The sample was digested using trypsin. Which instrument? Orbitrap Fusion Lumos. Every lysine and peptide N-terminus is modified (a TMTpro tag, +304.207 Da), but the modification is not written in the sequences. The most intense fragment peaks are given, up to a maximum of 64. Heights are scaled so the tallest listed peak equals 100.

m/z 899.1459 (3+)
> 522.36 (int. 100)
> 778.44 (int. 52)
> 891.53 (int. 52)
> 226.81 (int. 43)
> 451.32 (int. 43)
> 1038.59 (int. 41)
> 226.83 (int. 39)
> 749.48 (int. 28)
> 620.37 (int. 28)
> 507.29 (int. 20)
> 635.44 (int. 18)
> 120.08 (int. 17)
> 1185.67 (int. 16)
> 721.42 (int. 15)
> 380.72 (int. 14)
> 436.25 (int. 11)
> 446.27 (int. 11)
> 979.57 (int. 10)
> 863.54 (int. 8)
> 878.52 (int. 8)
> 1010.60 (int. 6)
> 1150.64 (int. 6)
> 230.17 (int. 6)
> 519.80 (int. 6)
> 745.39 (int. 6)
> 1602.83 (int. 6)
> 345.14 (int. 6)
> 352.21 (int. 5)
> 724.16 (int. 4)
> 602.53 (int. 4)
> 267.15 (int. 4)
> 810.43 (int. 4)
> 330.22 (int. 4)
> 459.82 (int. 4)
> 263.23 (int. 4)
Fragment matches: y1 at 451.32, y2 at 522.36, y3 at 635.44, y4 at 749.48, y5 at 878.52, y6 at 979.57, y8 at 1150.64, b1 at 436.25, b2 at 507.29, b3 at 620.37, b4 at 721.42, b5 at 778.44, b6 at 891.53, b7 at 1038.59, b8 at 1185.67, a6 at 863.54, a7 at 1010.60, internal NTE at 345.14, immonium F at 120.08
Candidates, best first:
1. MAITGIFFGSDTGNTENIAK, 99%
Molecular formula: C107[13C]14H193N25[15N]4O37S; Calculated monoisotopic mass: 2694.4184 Da; Explained intensity: 75%; Backbone bonds with an ion: 15 of 19; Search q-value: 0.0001; Order not shown by the fragments: G9-T12, G13-N14